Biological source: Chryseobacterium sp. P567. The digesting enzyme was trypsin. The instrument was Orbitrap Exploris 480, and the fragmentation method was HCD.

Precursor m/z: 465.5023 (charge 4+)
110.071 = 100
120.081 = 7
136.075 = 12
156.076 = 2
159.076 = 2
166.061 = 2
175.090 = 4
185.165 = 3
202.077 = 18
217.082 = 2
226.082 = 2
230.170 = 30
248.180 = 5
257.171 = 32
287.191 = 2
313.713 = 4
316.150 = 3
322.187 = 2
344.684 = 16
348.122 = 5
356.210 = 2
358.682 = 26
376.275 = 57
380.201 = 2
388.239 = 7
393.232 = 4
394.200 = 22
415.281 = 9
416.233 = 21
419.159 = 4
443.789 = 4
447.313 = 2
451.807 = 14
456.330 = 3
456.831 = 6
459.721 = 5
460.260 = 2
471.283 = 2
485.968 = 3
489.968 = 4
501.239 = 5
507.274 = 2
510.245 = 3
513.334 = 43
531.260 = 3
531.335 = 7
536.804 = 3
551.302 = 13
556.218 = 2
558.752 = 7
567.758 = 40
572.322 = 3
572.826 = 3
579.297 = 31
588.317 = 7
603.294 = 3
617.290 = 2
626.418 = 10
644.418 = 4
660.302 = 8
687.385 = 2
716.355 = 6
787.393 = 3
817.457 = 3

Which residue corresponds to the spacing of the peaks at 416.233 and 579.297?
They sit 163.064 apart, and that matches tyrosine (Y) (residue mass 163.063).

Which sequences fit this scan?
[+229.1629]-GEYHAMTDVIHK[+229.1629]
Conf.: firm

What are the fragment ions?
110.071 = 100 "immonium H"
120.081 = 7 "?"
136.075 = 12 "immonium Y"
156.076 = 2 "?"
159.076 = 2 "?"
166.061 = 2 "?"
175.090 = 4 "?"
185.165 = 3 "?"
202.077 = 18 "?"
217.082 = 2 "int(TD)"
226.082 = 2 "?"
230.170 = 30 "cleaved tag"
248.180 = 5 "?"
257.171 = 32 "y2²⁺"
287.191 = 2 "b1"
313.713 = 4 "y3²⁺"
316.150 = 3 "int(TDV)"
322.187 = 2 "?"
344.684 = 16 "?"
348.122 = 5 "int(MTD)"
356.210 = 2 "?"
358.682 = 26 "b4²⁺"
376.275 = 57 "y1"
380.201 = 2 "?"
388.239 = 7 "a2"
393.232 = 4 "?"
394.200 = 22 "b5²⁺"
415.281 = 9 "?"
416.233 = 21 "b2"
419.159 = 4 "int(AMTD)"
443.789 = 4 "?"
447.313 = 2 "?"
451.807 = 14 "?"
456.330 = 3 "?"
456.831 = 6 "?"
459.721 = 5 "b6²⁺"
460.260 = 2 "?"
471.283 = 2 "y6²⁺"
485.968 = 3 "?"
489.968 = 4 "?"
501.239 = 5 "b7-H2O²⁺"
507.274 = 2 "?"
510.245 = 3 "b7²⁺"
513.334 = 43 "y2"
531.260 = 3 "?"
531.335 = 7 "?"
536.804 = 3 "y7²⁺"
551.302 = 13 "a3"
556.218 = 2 "?"
558.752 = 7 "b8-H2O²⁺"
567.758 = 40 "b8²⁺"
572.322 = 3 "y8²⁺"
572.826 = 3 "y8²⁺ 13C"
579.297 = 31 "b3"
588.317 = 7 "?"
603.294 = 3 "?"
617.290 = 2 "b9²⁺"
626.418 = 10 "y3"
644.418 = 4 "?"
660.302 = 8 "?"
687.385 = 2 "?"
716.355 = 6 "b4"
787.393 = 3 "b5"
817.457 = 3 "?"